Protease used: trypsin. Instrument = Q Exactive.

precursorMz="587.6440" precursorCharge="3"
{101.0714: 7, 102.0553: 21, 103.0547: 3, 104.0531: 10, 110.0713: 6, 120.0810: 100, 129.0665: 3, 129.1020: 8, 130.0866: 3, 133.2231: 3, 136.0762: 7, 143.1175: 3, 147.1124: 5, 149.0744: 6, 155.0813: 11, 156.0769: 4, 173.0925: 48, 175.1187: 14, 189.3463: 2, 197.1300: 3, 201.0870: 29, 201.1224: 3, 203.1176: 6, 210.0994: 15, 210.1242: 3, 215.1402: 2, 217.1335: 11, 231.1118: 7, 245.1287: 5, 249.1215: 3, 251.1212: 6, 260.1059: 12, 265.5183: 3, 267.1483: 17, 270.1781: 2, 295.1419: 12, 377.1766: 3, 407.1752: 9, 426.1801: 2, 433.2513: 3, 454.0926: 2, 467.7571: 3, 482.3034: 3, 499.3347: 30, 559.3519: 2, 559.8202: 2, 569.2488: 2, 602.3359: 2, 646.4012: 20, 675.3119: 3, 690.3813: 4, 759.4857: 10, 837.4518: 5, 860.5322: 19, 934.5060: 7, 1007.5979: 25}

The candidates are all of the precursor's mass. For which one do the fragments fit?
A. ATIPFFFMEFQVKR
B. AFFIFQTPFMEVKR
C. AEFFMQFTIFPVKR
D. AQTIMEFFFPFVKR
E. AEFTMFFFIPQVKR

C fits best.

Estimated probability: 0.99
Fragment ions: 101.0714 imm(Q); 102.0553 imm(E); 104.0531 imm(M); 120.0810 imm(F); 173.0925 a2; 175.1187 y1; 197.1300 internal-PV; 201.0870 b2; 215.1402 internal-TI; 217.1335 internal-FP-CO; 231.1118 internal-FT-H2O; 245.1287 internal-FP; 249.1215 internal-FT; 260.1059 internal-MQ; 267.1483 internal-FF-CO; 295.1419 internal-FF; 407.1752 internal-FMQ; 426.1801 internal-FFM; 482.3034 y4-NH3; 499.3347 y4; 559.8202 y9-NH3++; 646.4012 y5; 759.4857 y6; 860.5322 y7; 1007.5979 y8